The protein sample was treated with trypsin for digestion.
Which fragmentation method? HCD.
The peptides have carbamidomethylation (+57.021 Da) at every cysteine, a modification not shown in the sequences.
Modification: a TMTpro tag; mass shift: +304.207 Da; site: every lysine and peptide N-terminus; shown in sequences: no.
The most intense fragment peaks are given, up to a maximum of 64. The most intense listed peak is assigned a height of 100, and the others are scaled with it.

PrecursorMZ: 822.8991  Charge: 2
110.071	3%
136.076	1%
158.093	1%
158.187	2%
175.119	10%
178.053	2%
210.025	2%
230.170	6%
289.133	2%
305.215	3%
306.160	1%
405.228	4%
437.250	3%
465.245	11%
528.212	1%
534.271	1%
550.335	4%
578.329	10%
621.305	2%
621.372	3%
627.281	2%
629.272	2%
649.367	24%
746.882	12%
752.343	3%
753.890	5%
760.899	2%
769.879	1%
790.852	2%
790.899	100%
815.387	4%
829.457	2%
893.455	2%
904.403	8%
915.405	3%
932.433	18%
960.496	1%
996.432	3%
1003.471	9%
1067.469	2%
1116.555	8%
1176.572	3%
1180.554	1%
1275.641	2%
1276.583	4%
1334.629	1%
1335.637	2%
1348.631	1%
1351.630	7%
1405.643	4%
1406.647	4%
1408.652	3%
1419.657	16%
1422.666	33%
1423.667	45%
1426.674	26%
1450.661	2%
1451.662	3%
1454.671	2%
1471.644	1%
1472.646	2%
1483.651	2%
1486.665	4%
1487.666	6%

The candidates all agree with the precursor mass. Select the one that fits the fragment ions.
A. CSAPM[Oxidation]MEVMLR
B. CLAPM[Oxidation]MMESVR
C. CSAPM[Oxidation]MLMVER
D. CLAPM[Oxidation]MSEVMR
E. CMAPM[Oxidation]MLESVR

Pick D, CLAPM[Oxidation]MSEVMR. Matched ions (b and y): 3 for A, 10 for B, 4 for C, 13 for D and 3 for E.

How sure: near certain, 99%
Assigned peaks: 175.119 = y1, 306.160 = y2, 405.228 = y3, 534.271 = y4, 621.305 = y5, 752.343 = y6, 996.432 = y8, 1067.469 = y9, 1180.554 = y10, 465.245 = b1, 578.329 = b2, 649.367 = b3, 893.455 = b5, 158.093 = y1-NH3, 289.133 = y2-NH3, 932.433 = y8-CH4SO, 1003.471 = y9-CH4SO, 1116.555 = y10-CH4SO, 829.457 = b5-CH4SO, 960.496 = b6-CH4SO, 1176.572 = b8-CH4SO, 1275.641 = b9-CH4SO, 437.250 = a1, 550.335 = a2, 621.372 = a3, 790.899 = prec-CH4SO++, 305.215 = whole tag